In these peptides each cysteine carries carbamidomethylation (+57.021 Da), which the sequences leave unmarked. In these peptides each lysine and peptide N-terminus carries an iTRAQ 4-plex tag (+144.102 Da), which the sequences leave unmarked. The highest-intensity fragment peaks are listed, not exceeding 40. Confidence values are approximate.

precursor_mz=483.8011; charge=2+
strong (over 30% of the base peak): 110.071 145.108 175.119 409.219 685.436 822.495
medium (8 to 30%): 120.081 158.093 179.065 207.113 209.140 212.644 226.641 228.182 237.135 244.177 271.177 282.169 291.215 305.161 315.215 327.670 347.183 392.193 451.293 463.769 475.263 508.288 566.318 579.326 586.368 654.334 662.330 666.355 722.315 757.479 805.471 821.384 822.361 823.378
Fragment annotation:
y1	175.119
tag ion	145.108
y6	685.436
immonium H	110.071
y1-NH3	158.093
y5	586.368
y2-NH3	271.177
b4	566.318
b1	282.169
Ranking:
#1 HVQGILR (fairly high)
Mods: only the fixed ones
Precursor error: -1.6 ppm
Backbone bonds with an ion: 4 of 6
Source protein: Small nuclear ribonucleoprotein G (Snrpg, P62309)
Residues: 26-32
Protein's organism: Mus musculus
Residues the ladder does not order: Q3-G4

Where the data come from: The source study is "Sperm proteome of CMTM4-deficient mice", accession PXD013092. The sample originates from Mus musculus. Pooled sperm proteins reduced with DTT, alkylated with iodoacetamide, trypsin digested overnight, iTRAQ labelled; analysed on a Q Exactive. The sample: material: sperm; itraq mix: Cmtm4 knockout and wild type. Digestion was done with trypsin. Which instrument? Q Exactive.